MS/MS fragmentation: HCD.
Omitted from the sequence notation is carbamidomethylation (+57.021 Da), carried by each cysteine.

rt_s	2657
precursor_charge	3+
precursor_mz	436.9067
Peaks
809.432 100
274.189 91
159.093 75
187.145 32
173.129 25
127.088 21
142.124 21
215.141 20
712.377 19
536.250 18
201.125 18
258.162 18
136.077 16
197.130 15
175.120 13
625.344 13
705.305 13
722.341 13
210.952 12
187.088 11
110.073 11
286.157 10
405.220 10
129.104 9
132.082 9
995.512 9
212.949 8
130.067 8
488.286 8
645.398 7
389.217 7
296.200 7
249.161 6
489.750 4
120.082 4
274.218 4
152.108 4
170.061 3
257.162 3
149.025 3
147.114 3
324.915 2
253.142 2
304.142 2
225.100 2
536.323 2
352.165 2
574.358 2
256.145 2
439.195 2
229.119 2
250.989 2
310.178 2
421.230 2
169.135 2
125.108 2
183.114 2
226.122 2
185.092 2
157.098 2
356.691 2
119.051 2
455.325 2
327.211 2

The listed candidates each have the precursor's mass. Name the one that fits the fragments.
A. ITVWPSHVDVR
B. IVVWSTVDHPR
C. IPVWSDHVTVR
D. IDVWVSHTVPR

Answer: A
Per candidate, the matched b and y ions number 11 for A, 1 for B, 2 for C and 2 for D.

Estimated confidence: 0.99
Peaks accounted for:
809.432 → y7
274.189 → y2
159.093 → imm. W
187.145 → a2
173.129 → TV-CO internal
215.141 → b2
712.377 → y6
536.250 → PSHVD internal
201.125 → TV internal
258.162 → VW-CO internal
197.130 → b2-H2O
175.120 → y1
625.344 → y5
110.073 → imm. H
286.157 → VW internal
405.220 → y7(2+)
995.512 → y8
488.286 → y4
389.217 → y3
296.200 → b3-H2O
489.750 → y8-NH3(2+)
257.162 → y2-NH3
225.100 → SH internal
352.165 → HVD internal
439.195 → SHVD internal
183.114 → TV-H2O internal
185.092 → PS internal
157.098 → PS-CO internal
356.691 → y6(2+)